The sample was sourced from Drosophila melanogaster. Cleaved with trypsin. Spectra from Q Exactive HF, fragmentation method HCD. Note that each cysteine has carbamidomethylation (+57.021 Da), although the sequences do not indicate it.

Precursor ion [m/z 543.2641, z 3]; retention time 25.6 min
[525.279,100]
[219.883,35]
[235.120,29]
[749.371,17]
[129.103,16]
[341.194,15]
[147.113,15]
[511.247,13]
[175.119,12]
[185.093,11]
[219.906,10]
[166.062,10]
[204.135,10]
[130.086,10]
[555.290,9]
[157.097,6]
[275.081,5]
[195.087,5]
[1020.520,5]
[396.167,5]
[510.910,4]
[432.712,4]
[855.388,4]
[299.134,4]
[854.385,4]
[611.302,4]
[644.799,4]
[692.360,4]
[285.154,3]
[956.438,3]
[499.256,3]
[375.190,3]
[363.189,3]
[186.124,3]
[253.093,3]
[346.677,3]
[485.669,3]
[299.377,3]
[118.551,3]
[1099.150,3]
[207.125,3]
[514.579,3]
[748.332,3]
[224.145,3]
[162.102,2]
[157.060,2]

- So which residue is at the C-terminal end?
  Lysine, K.

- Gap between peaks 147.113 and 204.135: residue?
  A difference of 57.022 is observed; it matches glycine (G), residue mass 57.021.

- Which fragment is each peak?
  147.113  y1 +K
204.135  y2 +G
341.194  y3 +H
555.290  y5 +VD
346.677  y6 2+ +H
749.371  y7 +G
375.190  y7 2+
1020.520  y10 +GTI
235.120  b2 +PH
129.103  y1-H2O
130.086  y1-NH3
186.124  y2-H2O
207.125  a2

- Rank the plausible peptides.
    PHCNVGTIGHVDHGK (secure)

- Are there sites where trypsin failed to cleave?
  No, none.

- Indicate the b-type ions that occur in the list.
  b2.

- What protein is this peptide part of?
  Elongation factor Tu (EfTuM, Q86NS6), residues 81 to 95; number of other genes with the same peptide: 2.

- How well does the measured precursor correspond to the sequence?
  The mass error is +1.2 ppm, as the calculated m/z is 543.2634.